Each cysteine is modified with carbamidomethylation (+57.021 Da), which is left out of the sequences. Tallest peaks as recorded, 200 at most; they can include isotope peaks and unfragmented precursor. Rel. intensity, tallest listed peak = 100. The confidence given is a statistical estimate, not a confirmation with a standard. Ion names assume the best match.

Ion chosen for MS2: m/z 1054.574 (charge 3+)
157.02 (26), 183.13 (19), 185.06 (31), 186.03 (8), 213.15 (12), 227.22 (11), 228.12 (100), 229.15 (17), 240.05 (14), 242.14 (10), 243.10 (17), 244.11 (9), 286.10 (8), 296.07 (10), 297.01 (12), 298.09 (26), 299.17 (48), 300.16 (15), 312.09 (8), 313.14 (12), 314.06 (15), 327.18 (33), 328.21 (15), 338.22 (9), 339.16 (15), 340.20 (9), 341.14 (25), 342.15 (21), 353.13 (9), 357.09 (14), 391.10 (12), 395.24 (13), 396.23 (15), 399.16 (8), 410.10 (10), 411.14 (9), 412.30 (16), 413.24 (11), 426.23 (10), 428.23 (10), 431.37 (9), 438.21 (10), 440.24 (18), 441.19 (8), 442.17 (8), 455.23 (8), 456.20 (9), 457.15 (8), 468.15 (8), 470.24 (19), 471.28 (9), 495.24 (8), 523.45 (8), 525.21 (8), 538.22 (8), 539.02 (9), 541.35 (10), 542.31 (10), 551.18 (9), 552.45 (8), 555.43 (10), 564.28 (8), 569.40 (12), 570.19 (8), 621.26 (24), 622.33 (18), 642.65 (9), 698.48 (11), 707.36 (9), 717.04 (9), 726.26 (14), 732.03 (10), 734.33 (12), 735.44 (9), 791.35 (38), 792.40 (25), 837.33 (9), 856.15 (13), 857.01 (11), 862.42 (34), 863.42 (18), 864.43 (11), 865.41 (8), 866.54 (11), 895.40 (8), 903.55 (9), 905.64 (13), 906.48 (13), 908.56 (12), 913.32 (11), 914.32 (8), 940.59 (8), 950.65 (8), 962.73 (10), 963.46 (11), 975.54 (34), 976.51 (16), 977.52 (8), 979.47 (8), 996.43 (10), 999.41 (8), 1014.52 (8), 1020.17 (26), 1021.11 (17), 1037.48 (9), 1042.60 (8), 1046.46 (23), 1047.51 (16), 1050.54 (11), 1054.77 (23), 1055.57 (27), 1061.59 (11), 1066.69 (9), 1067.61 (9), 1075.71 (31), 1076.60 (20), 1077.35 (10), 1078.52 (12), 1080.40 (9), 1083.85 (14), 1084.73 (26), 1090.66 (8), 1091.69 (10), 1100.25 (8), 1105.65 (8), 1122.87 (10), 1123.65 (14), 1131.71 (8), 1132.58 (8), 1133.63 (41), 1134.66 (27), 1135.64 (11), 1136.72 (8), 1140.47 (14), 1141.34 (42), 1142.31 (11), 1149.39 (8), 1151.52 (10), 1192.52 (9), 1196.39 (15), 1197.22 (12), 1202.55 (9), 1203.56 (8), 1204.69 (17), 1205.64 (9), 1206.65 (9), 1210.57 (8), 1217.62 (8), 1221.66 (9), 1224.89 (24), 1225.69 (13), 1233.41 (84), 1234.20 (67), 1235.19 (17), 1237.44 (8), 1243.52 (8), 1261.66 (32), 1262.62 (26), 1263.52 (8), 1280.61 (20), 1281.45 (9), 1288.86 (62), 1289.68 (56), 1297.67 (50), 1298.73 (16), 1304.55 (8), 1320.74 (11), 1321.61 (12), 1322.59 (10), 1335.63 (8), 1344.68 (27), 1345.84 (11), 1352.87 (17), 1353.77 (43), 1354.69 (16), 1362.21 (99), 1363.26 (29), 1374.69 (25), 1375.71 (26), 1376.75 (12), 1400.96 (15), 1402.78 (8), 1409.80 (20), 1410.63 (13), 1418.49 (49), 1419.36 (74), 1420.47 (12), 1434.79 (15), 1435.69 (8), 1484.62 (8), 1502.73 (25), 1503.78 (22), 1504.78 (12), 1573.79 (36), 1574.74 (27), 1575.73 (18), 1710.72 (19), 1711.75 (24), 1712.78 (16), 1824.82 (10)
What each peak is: 185.06: y1, 298.09: y2, 564.28: y4, 621.26: y5, 734.33: y6, 791.35: y7, 862.42: y8, 975.54: y9, 1133.63: y11, 1261.66: y12, 1374.69: y13, 1502.73: y14, 1573.79: y15, 856.15: y16^2, 1020.17: y19^2, 1204.69: y22^2, 1233.41: y23^2, 1297.67: y24^2, 1362.21: y25^2, 1418.49: y26^2, 157.02: b2, 228.12: b3, 327.18: b4, 440.24: b5, 569.40: b6, 1123.65: b11, 1321.61: b13-NH3, 299.17: a4, 863.42: y8 isotope, 976.51: y9 isotope, 1134.66: y11 isotope, 1262.62: y12 isotope, 1322.59: b13-NH3 isotope, 1375.71: y13 isotope, 1503.78: y14 isotope, 1574.74: y15 isotope
Top hit: VGAVLEQGQLQNTLHAQLQSALAGLGHEIR[Label:13C(6)15N(4)] - firm, 99%
Modifications: a heavy SILAC label on R30
Formula: C130[13C]6H227N39[15N]4O43
Intensity explained: 34%
Bond coverage: 22 of 29
Protein: Protein unc-13 homolog D (UNC13D, Q70J99)

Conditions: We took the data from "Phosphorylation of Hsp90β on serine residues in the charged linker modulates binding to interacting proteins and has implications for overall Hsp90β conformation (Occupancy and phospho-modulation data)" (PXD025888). The sample was prepared from Homo sapiens. What were the spectra measured on? Orbitrap Fusion. The fragment scans are low resolution (about ±0.5 m/z).